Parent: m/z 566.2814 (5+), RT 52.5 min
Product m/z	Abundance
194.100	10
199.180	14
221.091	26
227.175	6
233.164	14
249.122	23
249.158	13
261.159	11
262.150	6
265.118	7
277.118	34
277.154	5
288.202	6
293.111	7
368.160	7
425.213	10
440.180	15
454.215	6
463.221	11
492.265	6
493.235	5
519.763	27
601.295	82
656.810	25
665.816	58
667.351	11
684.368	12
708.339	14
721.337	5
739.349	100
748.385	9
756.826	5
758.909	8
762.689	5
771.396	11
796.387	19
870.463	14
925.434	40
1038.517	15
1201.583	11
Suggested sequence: IIVDTYGGWGAHGGGAFSGKDYTKVDR
ID confidence: 0.60
Lower-ranked matches: anything else, 0.40
Assignments: 199.180 = a2 | 227.175 = b2 | 708.339 = y21+++ | 721.337 = b15++ | 762.689 = y22+++ | 796.387 = y23+++
Apparently also in the isolation window: GYFEYIEENKYSR [z=3] - 221.091 = b2 | 262.150 = y2 | 368.160 = b3 | 425.213 = y3 | 667.351 = y5 | 925.434 = y7 | 1038.517 = y8 | 1201.583 = y9

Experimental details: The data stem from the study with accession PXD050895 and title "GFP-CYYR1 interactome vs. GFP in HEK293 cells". Taxon: Homo sapiens. Conditions of this sample: strain: HEK293; material: cell lysate; extract: GFP-Trap affinity pull-down. Digested with trypsin. Note that the data were acquired on Q Exactive HF-X with HCD fragmentation.